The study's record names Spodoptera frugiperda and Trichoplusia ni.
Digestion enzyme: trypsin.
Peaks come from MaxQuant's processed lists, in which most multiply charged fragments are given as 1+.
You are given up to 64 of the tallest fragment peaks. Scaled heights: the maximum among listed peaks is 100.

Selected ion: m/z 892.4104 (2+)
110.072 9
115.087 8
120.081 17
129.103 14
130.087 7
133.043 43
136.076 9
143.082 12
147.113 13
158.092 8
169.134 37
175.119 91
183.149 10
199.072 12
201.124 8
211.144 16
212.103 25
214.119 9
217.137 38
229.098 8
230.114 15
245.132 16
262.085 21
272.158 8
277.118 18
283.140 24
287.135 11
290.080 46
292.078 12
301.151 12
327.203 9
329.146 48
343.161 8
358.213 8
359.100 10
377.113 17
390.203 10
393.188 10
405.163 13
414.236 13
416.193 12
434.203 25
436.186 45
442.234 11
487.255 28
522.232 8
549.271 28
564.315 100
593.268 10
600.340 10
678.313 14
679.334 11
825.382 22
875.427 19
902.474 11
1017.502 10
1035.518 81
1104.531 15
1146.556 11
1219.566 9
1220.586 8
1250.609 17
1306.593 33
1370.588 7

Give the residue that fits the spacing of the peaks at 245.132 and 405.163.
Gap 160.031: cysteine (C) with carbamidomethylation, residue mass 160.031.

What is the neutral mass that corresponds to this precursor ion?
Result 1782.806 Da; calc: (m/z − 1.00728) × 2.

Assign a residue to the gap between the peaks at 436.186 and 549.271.
Here the gap is 113.085, a match for leucine or isoleucine (L/I) with its residue mass of 113.084.

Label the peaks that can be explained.
| m/z | ion |
|---|---|
| 120.081 | imm F |
| 129.103 | y1-18 |
| 130.087 | y1-17 |
| 133.043 | imm C(cam) |
| 147.113 | y1 |
| 217.137 | a2 |
| 245.132 | b2 |
| 358.213 | internal-PLF |
| 359.100 | internal-C(cam)ES-18 |
| 377.113 | internal-C(cam)ES |
| 390.203 | internal-LFE |
| 405.163 | b3 |
| 436.186 | y3 |
| 487.255 | internal-PLFE |
| 549.271 | y4 |
| 600.340 | internal-PLFEI |
| 678.313 | y5 |
| 825.382 | y6 |
| 1017.502 | y8-18 |
| 1035.518 | y8 |
| 1146.556 | y9-17 |
| 1250.609 | y10 |

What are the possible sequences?
LMC(cam)ESQPLFEIC(cam)EK
Estimated confidence: very strong, 99%

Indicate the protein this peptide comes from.
Cysteine protease (LOC118273321, A0A2H1WGE5, Spodoptera frugiperda), residues 329 to 342 (not unique: other genes encoding it, 1).

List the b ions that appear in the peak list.
b2 and b3.